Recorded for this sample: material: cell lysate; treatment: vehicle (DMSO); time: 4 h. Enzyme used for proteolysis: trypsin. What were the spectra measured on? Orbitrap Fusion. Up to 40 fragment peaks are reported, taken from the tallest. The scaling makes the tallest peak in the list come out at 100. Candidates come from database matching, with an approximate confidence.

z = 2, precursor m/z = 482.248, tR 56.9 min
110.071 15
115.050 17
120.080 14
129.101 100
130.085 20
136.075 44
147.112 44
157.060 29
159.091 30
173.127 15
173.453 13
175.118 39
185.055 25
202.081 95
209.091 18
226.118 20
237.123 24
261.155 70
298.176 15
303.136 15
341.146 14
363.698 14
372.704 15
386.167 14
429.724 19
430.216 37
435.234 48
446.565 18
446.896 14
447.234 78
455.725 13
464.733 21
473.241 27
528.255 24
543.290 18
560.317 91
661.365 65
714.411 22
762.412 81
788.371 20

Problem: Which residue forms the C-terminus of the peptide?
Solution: Lysine, symbol K.

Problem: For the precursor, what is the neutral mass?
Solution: The neutral mass is 962.481 Da, from (m/z − 1.00728) × 2.

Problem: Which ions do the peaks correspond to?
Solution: 147.112 [y1] | 261.155 [y2] | 447.234 [y3] | 560.317 [y4] | 661.365 [y5] | 762.412 [y6] | 202.081 [b2] | 129.101 [y1-H2O] | 130.085 [y1-NH3] | 543.290 [y4-NH3] | 372.704 [y6-H2O^2] | 429.724 [y7-H2O^2] | 185.055 [b2-NH3] | 386.167 [b4-H2O] | 473.241 [prec-H2O^2] | 159.091 [W immonium]

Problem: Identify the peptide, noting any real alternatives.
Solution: SNTTLWNK [0.99]